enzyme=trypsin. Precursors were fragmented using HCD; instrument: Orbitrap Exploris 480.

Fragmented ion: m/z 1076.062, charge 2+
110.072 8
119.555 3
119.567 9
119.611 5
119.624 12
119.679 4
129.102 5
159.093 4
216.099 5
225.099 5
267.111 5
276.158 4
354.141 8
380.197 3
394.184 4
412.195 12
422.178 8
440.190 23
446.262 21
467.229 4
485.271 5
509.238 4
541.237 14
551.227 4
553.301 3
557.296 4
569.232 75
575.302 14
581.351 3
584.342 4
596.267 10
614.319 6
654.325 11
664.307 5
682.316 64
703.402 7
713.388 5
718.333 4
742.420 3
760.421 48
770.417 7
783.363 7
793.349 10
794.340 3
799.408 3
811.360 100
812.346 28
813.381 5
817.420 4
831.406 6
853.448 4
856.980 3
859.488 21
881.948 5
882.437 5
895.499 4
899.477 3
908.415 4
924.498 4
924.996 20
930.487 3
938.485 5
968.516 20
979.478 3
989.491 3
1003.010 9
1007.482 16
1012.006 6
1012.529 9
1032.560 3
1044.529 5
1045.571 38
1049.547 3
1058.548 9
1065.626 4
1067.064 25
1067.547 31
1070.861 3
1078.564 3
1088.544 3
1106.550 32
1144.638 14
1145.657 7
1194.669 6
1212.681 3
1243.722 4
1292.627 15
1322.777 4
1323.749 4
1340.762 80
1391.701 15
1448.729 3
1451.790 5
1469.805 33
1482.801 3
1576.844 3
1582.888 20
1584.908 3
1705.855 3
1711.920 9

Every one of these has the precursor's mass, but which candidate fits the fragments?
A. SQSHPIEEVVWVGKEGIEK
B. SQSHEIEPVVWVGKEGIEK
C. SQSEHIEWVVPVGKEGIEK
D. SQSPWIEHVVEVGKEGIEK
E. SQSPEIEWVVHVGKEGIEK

SQSHEIEPVVWVGKEGIEK, option B.

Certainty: secure
Peaks accounted for: 276.158 (y2), 446.262 (y4), 575.302 (y5), 703.402 (y6), 760.421 (y7), 859.488 (y8), 1045.571 (y9), 1144.638 (y10), 1243.722 (y11), 1340.762 (y12), 1469.805 (y13), 1582.888 (y14), 1711.920 (y15), 924.996 (y16 2+), 968.516 (y17 2+), 216.099 (b2), 440.190 (b4), 569.232 (b5), 682.316 (b6), 811.360 (b7), 908.415 (b8), 1007.482 (b9), 1106.550 (b10), 1292.627 (b11), 1391.701 (b12), 1448.729 (b13), 1705.855 (b15), 881.948 (b16 2+), 938.485 (b17 2+), 1003.010 (b18 2+), 129.102 (y1-H2O), 557.296 (y5-H2O), 742.420 (y7-H2O), 1323.749 (y12-NH3), 1451.790 (y13-H2O), 422.178 (b4-H2O), 551.227 (b5-H2O), 664.307 (b6-H2O), 793.349 (b7-H2O), 794.340 (b7-NH3), 1088.544 (b10-H2O), 412.195 (a4), 541.237 (a5), 654.325 (a6), 783.363 (a7), 1067.064 (precursor-H2O 2+), 1067.547 (precursor-NH3 2+), 225.099 (SH internal), 267.111 (HE internal), 354.141 (SHE internal), 467.229 (SHEI internal), 509.238 (HEIE internal), 110.072 (immonium H), 159.093 (immonium W)